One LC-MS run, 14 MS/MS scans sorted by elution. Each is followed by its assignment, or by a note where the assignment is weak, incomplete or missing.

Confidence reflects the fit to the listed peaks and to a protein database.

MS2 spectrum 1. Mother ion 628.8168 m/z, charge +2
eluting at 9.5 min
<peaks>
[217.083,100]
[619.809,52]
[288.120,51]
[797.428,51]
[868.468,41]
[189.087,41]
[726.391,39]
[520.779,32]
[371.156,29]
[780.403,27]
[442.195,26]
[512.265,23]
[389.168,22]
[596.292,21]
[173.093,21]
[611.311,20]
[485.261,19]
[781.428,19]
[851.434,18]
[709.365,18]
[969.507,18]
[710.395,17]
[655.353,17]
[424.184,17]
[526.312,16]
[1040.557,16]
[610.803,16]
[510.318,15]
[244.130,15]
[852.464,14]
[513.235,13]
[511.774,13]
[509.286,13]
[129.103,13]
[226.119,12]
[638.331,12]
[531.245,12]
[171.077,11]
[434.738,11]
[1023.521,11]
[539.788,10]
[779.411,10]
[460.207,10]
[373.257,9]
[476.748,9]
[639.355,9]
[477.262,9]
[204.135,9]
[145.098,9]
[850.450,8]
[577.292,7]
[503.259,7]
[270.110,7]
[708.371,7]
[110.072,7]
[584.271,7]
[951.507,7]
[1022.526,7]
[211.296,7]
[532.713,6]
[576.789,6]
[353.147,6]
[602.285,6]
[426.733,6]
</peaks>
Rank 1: SEATAAAEHK[+57.0215]GK
Probability correct: 0.50
Runners-up: SEATAAAEH[+57.0215]KGK (prob. 0.20)
The fragments leave the site open.
Neutral mass: 1255.619 Da
Marked peaks for the first candidate:
ion	m/z
y2	204.14
y4	526.31
y5	655.35
y6	726.39
y7	797.43
y8	868.47
y8++	434.74
y9	969.51
y9++	485.26
y10	1040.56
y10++	520.78
b2	217.08
b3	288.12
b4	389.17
b5	460.21
b6	531.25
b7	602.29
y1-H2O	129.10
y4-NH3	509.29
y5-NH3	638.33
y6-NH3	709.37
y7-H2O	779.41
y7-NH3	780.40
y8-H2O	850.45
y8-NH3	851.43
y9-H2O	951.51
y9-NH3++	476.75
y10-NH3	1023.52
y10-H2O++	511.77
y10-NH3++	512.27
y11-NH3++	576.79
b3-H2O	270.11
b4-H2O	371.16
b5-H2O	442.20
b6-H2O	513.24
b7-H2O	584.27
a2	189.09
precursor-H2O++	619.81
int AT-CO	145.10
int AT	173.09
int ATA-H2O	226.12
int ATA	244.13
imm. H	110.07
y11-NH3++ isotope	577.29

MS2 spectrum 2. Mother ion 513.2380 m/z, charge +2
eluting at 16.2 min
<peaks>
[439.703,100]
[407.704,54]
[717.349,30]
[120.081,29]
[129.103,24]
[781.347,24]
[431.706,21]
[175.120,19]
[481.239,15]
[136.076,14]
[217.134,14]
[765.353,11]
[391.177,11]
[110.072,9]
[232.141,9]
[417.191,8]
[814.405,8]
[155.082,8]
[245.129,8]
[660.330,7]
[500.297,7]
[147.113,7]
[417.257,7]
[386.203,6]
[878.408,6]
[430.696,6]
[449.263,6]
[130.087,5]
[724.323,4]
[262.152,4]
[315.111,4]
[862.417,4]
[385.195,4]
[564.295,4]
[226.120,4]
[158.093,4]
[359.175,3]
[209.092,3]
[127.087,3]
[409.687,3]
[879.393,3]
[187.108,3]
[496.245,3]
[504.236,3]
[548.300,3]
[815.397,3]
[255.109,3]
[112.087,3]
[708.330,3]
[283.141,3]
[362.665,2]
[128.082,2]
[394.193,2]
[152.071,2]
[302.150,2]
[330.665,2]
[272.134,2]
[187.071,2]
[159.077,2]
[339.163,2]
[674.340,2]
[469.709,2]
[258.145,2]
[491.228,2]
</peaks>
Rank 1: FPGC[+57.0215]M[+15.9949]K[+57.0215]GR
Probability correct: 0.90
Chemical formula: C42H68N14O12S2 | Calculated monoisotopic mass: 1024.4583 Da | Matched intensity: 68% | Taxon: Homo sapiens | Neutral mass: 1024.461 Da
Marked peaks:
ion	m/z
y1	175.12
y2	232.14
y3	417.26
y4	564.30
y5	724.32
y5++	362.67
y6	781.35
y6++	391.18
y7	878.41
y7++	439.70
b2	245.13
b3	302.15
y1-NH3	158.09
y4-CH4SO	500.30
y5-CH4SO	660.33
y5-CH4SO++	330.67
y6-CH4SO	717.35
y6-CH4SO++	359.18
y7-CH4SO	814.41
y7-CH4SO++	407.70
a2	217.13
precursor-CH4SO++	481.24
precursor-H2O++	504.24
int PG-CO	127.09
int PG	155.08
int PGC[+57.0215]	315.11
imm. R-NH3	112.09
imm. F	120.08

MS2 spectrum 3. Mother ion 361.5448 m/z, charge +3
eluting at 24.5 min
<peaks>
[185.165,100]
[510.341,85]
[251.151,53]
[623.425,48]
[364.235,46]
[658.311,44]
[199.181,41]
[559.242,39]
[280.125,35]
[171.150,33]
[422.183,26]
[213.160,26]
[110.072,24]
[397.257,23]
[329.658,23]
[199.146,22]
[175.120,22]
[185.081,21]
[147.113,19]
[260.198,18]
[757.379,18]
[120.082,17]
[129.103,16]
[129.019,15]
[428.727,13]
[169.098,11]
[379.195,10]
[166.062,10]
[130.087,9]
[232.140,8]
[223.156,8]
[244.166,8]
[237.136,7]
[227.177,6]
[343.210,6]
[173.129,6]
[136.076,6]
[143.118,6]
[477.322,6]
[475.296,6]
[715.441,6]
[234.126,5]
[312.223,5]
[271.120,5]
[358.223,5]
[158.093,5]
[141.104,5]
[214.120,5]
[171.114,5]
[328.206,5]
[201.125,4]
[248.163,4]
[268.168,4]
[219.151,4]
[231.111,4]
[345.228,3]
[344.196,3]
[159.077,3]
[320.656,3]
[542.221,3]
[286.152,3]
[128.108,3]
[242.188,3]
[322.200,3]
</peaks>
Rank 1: LIVVVH[+15.9949]AC[+57.0215]R
Probability correct: 0.30
Neutral mass: 1081.613 Da
Marked peaks:
ion	m/z
y1	175.12
y4	559.24
y4++	280.13
y5	658.31
y5++	329.66
y6	757.38
y6++	379.20
y7++	428.73
b2	227.18
y1-NH3	158.09
y4-NH3	542.22
a2	199.18
imm. H	110.07

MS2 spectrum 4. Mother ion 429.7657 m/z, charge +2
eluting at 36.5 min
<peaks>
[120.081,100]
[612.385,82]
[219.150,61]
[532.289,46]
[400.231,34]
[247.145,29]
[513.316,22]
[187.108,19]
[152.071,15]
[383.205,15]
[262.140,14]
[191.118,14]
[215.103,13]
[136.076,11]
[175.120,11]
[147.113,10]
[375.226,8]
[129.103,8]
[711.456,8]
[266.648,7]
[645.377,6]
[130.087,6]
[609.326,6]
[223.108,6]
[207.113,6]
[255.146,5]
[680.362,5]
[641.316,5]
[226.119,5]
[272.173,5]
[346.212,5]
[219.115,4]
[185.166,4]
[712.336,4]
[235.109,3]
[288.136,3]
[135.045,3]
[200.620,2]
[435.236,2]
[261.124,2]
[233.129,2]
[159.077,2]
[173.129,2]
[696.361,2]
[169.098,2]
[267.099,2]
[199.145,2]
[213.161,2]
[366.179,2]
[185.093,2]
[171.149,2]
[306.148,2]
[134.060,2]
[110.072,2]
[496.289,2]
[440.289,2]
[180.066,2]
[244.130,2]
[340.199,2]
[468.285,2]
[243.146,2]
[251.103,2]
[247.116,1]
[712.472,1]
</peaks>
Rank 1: FVVP[+15.9949]KPR
Probability correct: 0.70
Neutral mass: 857.517 Da
Marked peaks:
ion	m/z
y1	175.12
y2	272.17
y4	513.32
y5	612.39
y6	711.46
b2	247.15
b3	346.21
y2-NH3	255.15
y4-NH3	496.29
a2	219.15
int VV-CO	171.15
int VV	199.15
int VVP[+15.9949]K	440.29
imm. F	120.08

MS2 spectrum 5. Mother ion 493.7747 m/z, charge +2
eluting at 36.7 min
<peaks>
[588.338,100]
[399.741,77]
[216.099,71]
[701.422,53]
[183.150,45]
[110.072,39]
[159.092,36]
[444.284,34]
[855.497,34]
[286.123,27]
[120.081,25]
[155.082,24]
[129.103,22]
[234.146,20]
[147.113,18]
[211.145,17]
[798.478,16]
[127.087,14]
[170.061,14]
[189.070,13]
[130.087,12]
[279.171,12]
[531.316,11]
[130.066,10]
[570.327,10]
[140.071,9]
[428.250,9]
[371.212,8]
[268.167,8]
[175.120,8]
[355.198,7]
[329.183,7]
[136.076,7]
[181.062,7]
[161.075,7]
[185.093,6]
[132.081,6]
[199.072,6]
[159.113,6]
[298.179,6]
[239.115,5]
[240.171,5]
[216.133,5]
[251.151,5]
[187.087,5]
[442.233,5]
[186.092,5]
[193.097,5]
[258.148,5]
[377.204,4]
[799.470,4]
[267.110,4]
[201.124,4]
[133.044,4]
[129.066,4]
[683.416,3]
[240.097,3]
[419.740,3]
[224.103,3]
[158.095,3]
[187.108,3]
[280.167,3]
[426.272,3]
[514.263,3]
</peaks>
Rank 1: MGPLGSPLSK
Probability correct: 0.99
Chemical formula: C43H75N11O13S | Calculated monoisotopic mass: 985.5267 Da | Matched intensity: 64% | Taxon: Homo sapiens | Neutral mass: 985.535 Da
Marked peaks:
ion	m/z
y1	147.11
y2	234.15
y4	444.28
y5	531.32
y6	588.34
y7	701.42
y8	798.48
y8++	399.74
y9	855.50
y9++	428.25
b2	189.07
b3	286.12
y1-H2O	129.10
y1-NH3	130.09
y2-H2O	216.13
y4-H2O	426.27
y6-H2O	570.33
y7-H2O	683.42
y9-NH3++	419.74
a2	161.08
int GP-CO	127.09
int GP	155.08
int PL-CO	183.15
int SP	185.09
int LS	201.12
int PL	211.15
int LGS	258.15
int GPL	268.17
int SPL-H2O	280.17
int SPL	298.18
int PLGS	355.20

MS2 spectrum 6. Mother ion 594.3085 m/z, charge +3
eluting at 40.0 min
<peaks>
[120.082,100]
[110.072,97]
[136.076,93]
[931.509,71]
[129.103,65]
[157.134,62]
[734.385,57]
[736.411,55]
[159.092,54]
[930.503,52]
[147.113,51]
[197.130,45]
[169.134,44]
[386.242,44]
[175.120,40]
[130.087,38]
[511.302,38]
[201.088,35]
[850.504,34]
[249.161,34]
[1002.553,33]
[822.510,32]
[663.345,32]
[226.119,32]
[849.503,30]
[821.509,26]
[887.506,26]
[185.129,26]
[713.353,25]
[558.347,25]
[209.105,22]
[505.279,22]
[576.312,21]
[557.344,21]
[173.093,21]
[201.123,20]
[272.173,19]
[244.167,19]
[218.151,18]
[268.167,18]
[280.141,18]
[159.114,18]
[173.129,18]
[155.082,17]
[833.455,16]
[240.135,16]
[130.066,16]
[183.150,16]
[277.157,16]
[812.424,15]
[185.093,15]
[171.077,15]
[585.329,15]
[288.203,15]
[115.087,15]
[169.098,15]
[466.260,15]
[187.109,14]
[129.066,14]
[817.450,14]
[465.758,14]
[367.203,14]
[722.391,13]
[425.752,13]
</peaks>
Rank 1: YLAHWLSM[+57.0215]AQHPAAK
Probability correct: 0.30
Runners-up: YLAH[+57.0215]WLSMAQHPAAK (prob. 0.05)
The fragments leave the site open.
Neutral mass: 1779.904 Da
Marked peaks for the first candidate:
ion	m/z
y1	147.11
y2	218.15
y4	386.24
y7	722.39
b2	277.16
y1-H2O	129.10
y1-NH3	130.09
y2-NH3	201.12
a2	249.16
int PAA	240.14
imm. H	110.07
imm. Y	136.08
imm. W	159.09

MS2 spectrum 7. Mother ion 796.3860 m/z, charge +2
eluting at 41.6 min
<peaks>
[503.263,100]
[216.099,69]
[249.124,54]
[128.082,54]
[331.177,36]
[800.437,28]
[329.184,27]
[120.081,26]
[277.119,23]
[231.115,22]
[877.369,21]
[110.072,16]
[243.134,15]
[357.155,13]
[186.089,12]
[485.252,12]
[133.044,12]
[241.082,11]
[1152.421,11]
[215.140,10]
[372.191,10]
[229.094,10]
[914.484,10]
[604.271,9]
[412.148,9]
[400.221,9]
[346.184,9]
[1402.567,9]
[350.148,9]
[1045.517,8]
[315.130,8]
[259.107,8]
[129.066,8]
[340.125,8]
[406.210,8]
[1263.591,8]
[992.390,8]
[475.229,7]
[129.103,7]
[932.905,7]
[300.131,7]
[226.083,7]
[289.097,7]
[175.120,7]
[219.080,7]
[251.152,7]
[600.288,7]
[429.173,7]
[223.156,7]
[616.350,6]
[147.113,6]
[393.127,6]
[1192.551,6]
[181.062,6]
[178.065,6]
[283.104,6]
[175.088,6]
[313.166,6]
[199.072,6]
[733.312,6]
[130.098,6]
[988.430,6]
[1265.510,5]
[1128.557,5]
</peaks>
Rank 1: TNLAM[+15.9949]MNPSLPGW[+15.9949]K
Probability correct: 0.50
Runners-up: TNLAM[+15.9949]MNPSLP[+15.9949]GWK (prob. 0.15)
The fragments leave the site open.
Neutral mass: 1590.757 Da
Marked peaks for the first candidate:
ion	m/z
y1	147.11
y3	406.21
y4	503.26
y5	616.35
y7	800.44
y8	914.48
y9	1045.52
y10	1192.55
y11	1263.59
b2	216.10
b3	329.18
b4	400.22
y1-H2O	129.10
y2-H2O	331.18
y4-H2O	485.25
y10-CH4SO	1128.56
b2-NH3	199.07
int PGW[+15.9949]	357.16
int M[+15.9949]MN	393.13

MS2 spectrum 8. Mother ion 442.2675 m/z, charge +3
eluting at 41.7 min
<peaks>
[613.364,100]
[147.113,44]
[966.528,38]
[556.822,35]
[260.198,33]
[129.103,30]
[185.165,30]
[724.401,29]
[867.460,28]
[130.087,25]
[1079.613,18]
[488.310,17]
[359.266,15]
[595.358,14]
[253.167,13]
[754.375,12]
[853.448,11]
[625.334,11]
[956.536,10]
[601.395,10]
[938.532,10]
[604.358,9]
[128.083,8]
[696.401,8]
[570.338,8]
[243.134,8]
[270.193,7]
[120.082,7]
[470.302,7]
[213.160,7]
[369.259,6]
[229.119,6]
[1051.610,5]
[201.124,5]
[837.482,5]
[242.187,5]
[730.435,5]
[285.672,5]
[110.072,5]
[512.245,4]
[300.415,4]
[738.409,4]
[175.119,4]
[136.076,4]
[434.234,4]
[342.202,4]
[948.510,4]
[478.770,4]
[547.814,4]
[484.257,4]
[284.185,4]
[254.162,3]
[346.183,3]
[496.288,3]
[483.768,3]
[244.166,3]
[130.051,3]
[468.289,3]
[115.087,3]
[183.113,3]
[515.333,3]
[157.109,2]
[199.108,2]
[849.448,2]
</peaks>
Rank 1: VIREPKP[+15.9949]RSAR
Probability correct: 0.70
Neutral mass: 1323.781 Da
Marked peaks:
ion	m/z
y1	175.12
y6	730.44
y8	956.54
y8++	478.77
y9++	556.82
y10++	613.36
b2	213.16
b3	369.26
b5	595.36
y1-H2O	157.11
y8-H2O	938.53
y9-H2O++	547.81
y10-H2O++	604.36
a2	185.17
int IREP	496.29

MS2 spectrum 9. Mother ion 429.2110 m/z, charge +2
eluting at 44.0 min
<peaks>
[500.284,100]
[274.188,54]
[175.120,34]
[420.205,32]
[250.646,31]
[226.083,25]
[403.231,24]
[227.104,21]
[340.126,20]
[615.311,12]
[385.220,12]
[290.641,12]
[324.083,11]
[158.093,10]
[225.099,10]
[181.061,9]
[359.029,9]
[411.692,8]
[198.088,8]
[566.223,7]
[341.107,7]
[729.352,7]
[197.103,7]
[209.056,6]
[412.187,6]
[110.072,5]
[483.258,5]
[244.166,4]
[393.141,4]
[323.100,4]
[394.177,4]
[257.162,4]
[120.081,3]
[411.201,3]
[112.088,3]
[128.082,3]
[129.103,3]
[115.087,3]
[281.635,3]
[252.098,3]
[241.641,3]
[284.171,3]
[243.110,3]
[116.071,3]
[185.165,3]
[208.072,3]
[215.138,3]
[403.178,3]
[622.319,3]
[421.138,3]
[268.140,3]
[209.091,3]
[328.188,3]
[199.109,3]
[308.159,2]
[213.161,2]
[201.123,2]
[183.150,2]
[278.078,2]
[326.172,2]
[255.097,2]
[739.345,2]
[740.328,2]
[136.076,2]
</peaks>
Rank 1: QNDPEVR
Probability correct: 0.99
Chemical formula: C34H56N12O14 | Calculated monoisotopic mass: 856.4039 Da | Matched intensity: 72% | Neutral mass: 856.407 Da
Marked peaks:
ion	m/z
y1	175.12
y2	274.19
y3	403.23
y4	500.28
y4++	250.65
y5	615.31
y5++	308.16
y6	729.35
b2	243.11
y1-NH3	158.09
y2-NH3	257.16
y3-H2O	385.22
y4-NH3	483.26
y4-H2O++	241.64
b2-H2O	225.10
b2-NH3	226.08
b3-H2O	340.13
b3-NH3	341.11
b5-H2O	566.22
precursor-H2O++	420.21
int PE-CO	199.11
int PE-H2O	209.09
int PE	227.10
int PEV	326.17
imm. R-NH3	112.09

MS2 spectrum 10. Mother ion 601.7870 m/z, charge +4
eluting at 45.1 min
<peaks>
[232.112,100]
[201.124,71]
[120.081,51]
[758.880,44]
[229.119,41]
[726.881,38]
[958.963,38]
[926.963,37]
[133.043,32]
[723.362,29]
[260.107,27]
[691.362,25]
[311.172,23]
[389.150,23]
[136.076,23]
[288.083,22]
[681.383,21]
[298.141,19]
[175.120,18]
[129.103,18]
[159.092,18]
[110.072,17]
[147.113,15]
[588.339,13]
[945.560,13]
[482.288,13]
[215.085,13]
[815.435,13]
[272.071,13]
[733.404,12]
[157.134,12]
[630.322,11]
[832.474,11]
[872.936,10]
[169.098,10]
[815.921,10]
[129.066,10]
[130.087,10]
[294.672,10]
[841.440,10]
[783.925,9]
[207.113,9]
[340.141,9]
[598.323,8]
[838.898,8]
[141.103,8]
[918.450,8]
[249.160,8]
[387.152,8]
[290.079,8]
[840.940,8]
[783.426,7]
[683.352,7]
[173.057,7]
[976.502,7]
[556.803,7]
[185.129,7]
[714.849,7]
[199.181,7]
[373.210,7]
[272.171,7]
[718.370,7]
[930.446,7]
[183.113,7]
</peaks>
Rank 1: VEC[+57.0215]VGDDIAWMK[+57.0215]FDAQGHLR
Probability correct: 0.50
Runners-up: VEC[+57.0215]VGDDIAWM[+57.0215]KFDAQGHLR (prob. 0.20)
The fragments leave the site open.
Neutral mass: 2403.119 Da
Marked peaks for the first candidate:
ion	m/z
y1	175.12
y4	482.29
y6	681.38
y10++	630.32
y11++	723.36
y12++	758.88
y14++	872.94
y15++	930.45
y16++	958.96
b2	229.12
b3	389.15
y11-NH3++	714.85
a2	201.12
int GDD	288.08
int VGDD	387.15
imm. H	110.07
imm. F	120.08
imm. C(cam)	133.04
imm. W	159.09

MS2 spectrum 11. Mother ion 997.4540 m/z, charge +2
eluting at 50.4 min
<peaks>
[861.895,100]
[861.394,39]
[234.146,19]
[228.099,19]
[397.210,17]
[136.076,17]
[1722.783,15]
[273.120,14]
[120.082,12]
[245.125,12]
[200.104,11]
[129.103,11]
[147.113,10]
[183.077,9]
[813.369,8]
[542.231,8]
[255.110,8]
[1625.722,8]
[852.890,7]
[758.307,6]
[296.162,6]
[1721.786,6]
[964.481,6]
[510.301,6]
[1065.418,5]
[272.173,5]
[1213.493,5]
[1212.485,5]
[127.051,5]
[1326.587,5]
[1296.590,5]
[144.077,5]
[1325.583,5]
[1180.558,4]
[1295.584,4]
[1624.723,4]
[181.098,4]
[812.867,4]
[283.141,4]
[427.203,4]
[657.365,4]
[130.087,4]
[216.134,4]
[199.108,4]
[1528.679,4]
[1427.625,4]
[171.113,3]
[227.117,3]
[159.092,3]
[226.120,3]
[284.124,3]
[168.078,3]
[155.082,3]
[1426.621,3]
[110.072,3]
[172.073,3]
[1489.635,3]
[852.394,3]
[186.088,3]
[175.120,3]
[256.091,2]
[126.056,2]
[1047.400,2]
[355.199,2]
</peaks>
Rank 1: [+57.0215]-NTPPTMDTDGSYFLYSK
Probability correct: 0.85
Chemical formula: C88H128N20O31S | Calculated monoisotopic mass: 1992.8775 Da | Matched intensity: 50% | Neutral mass: 1992.893 Da
Marked peaks:
ion	m/z
y1	147.11
y2	234.15
y3	397.21
y5	657.37
y8	964.48
y10	1180.56
y11	1295.58
y12	1426.62
y14	1624.72
y14++	812.87
y15	1721.79
y15++	861.39
b1	172.07
b2	273.12
y1-H2O	129.10
y1-NH3	130.09
y2-H2O	216.13
y15-H2O++	852.39
b2-H2O	255.11
b2-NH3	256.09
a1	144.08
a2	245.13
int TP-CO	171.11
int TP-H2O	181.10
int TP	199.11
int TPP	296.16
int PPTM	427.20
int PPTMD	542.23
imm. F	120.08
imm. Y	136.08
y11 isotope	1296.59
y12 isotope	1427.63
y14 isotope	1625.72

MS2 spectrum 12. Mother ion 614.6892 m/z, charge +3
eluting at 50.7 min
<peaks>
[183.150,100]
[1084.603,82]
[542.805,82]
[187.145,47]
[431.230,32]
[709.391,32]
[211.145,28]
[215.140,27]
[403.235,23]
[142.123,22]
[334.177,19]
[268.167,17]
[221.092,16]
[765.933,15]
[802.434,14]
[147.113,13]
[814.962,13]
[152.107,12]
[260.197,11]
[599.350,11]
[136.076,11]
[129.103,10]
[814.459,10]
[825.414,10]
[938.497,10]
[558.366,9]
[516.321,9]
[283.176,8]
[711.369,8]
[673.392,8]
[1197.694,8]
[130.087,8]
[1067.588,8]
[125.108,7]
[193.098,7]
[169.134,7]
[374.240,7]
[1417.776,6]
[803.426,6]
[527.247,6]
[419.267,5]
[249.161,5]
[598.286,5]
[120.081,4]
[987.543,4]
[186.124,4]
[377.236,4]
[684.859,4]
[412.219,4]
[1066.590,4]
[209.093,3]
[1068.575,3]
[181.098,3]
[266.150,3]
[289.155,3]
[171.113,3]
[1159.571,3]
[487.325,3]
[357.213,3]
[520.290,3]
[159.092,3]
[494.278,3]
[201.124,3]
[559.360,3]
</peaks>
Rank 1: LTPIGYIPK[+57.0215]EDALNLK
Probability correct: 0.90
Chemical formula: C85H140N20O25 | Calculated monoisotopic mass: 1841.0299 Da | Matched intensity: 80% | Taxon: Homo sapiens | Neutral mass: 1841.046 Da
Marked peaks:
ion	m/z
y1	147.11
y2	260.20
y3	374.24
y4	487.33
y5	558.37
y6	673.39
y7	802.43
y8	987.54
y8++	494.28
y9	1084.60
y9++	542.81
y10	1197.69
y10++	599.35
y12	1417.78
y12++	709.39
y13++	765.93
y14++	814.46
b2	215.14
y1-H2O	129.10
y1-NH3	130.09
y3-NH3	357.21
y9-H2O	1066.59
a2	187.15
int IG	171.11
int PI-CO	183.15
int GY-CO	193.10
int PI	211.15
int GY	221.09
int PIG	268.17
int PK[+57.0215]	283.18
int IGY	334.18
int PK[+57.0215]E	412.22
int PIGY	431.23
int PK[+57.0215]ED	527.25
int PK[+57.0215]EDA	598.29
int PK[+57.0215]EDAL	711.37
imm. Y	136.08
y14++ isotope	814.96

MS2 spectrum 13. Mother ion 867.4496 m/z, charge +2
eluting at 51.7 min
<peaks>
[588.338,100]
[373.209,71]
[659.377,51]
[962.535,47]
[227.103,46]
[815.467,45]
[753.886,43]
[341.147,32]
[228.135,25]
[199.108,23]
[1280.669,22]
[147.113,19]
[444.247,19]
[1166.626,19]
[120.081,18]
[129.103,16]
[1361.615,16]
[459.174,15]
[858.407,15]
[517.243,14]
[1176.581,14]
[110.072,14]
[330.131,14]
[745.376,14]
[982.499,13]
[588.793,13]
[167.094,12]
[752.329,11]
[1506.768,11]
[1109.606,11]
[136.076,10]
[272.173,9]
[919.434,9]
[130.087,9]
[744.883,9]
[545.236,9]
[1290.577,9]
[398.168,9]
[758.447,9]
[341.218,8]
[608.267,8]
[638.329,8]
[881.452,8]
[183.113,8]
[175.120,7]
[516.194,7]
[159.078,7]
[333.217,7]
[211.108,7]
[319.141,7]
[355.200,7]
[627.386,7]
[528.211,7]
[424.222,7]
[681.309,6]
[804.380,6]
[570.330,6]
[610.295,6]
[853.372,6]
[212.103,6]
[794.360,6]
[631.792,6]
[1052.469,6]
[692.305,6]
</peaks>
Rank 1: INPENGFFGVAPGTSVK
Probability correct: 0.99
Chemical formula: C79H120N20O24 | Calculated monoisotopic mass: 1732.8784 Da | Matched intensity: 63% | Taxon: Homo sapiens | Neutral mass: 1732.885 Da
Marked peaks:
ion	m/z
y1	147.11
y3	333.22
y6	588.34
y7	659.38
y8	758.45
y9	815.47
y10	962.54
y11	1109.61
y12	1166.63
y13	1280.67
y15	1506.77
y15++	753.89
b2	228.14
b8	919.43
y1-H2O	129.10
y1-NH3	130.09
y6-H2O	570.33
y15-H2O++	744.88
y15-NH3++	745.38
b2-NH3	211.11
b6-NH3	608.27
int GT	159.08
int PE-CO	199.11
int NP	212.10
int PE	227.10
int NGF	319.14
int NPE	341.15
int PENG	398.17
int PENGF	545.24
int PENGFF	692.31
imm. F	120.08

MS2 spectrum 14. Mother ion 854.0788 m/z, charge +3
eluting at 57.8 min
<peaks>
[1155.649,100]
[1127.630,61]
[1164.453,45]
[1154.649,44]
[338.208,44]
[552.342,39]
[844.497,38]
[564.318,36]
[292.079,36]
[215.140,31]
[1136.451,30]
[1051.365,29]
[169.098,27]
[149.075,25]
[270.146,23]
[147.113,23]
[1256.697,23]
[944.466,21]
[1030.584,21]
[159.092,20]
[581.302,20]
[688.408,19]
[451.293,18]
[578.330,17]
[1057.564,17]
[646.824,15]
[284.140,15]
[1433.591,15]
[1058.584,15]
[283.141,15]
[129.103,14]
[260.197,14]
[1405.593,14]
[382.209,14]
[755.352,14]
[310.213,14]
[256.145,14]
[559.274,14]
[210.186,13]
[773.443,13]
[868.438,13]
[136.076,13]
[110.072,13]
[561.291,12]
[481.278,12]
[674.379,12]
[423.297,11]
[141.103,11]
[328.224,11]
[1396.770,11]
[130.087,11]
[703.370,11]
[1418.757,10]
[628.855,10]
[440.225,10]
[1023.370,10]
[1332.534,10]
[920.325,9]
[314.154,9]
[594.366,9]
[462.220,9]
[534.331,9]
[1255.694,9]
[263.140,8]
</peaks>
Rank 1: MC[+57.0215]LDQYSMLPATPWGVWEIIK with a sodium ion in place of a proton (+21.982 Da) (unlocalised)
Probability correct: 0.90
Taxon: Homo sapiens | Neutral mass: 2559.215 Da
Marked peaks:
ion	m/z
y1	147.11
y2	260.20
y5	688.41
y7	844.50
y8	1030.58
y9	1127.63
y9++	564.32
y12	1396.77
b2	292.08
b7	920.33
b8	1051.37
b9	1164.45
b11	1332.53
b12	1433.59
y1-H2O	129.10
y1-NH3	130.09
a8	1023.37
a9	1136.45
a12	1405.59
int PAT	270.15
int PWGVWE	755.35
imm. Y	136.08
imm. W	159.09

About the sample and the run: The sample under study is from Homo sapiens. Protease used: trypsin. Peptides were fragmented with HCD and the spectra were recorded on Q Exactive.